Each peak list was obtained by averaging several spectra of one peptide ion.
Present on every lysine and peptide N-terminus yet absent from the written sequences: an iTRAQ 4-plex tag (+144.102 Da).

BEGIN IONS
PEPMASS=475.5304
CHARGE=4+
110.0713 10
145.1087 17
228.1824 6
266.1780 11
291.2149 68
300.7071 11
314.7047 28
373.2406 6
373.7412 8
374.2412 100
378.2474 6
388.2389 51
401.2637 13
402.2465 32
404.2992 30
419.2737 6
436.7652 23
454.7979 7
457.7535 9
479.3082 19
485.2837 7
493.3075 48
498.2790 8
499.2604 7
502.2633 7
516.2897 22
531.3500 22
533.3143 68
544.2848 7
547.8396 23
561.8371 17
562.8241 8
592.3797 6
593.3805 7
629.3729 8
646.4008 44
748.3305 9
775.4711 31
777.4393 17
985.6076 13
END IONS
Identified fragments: 291.2149 is y1+; 419.2737 is y2+; 533.3143 is y3+; 646.4008 is y4+; 777.4393 is y5+; 457.7535 is y6++; 562.8241 is y8++; 531.3500 is b2+; 266.1780 is b2++; 314.7047 is b3++; 775.4711 is b4+; 388.2389 is b4++; 436.7652 is b5++; 985.6076 is b6+; 493.3075 is b6++; 561.8371 is b7++; 401.2637 is y2-H2O+; 402.2465 is y2-NH3+; 516.2897 is y3-NH3+; 629.3729 is y4-NH3+; 110.0713 is imm H; 145.1087 is whole tag
Peptide call: KNPFPLHMINQK
Est. probability: 99%
Elemental formula: C79[13C]9H143N22[15N]3O19S | Matched intensity: 67% | Residues the ladder does not order: K1-N2

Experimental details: The origin of the sample is Plasmodium falciparum. How were the ions fragmented? By HCD.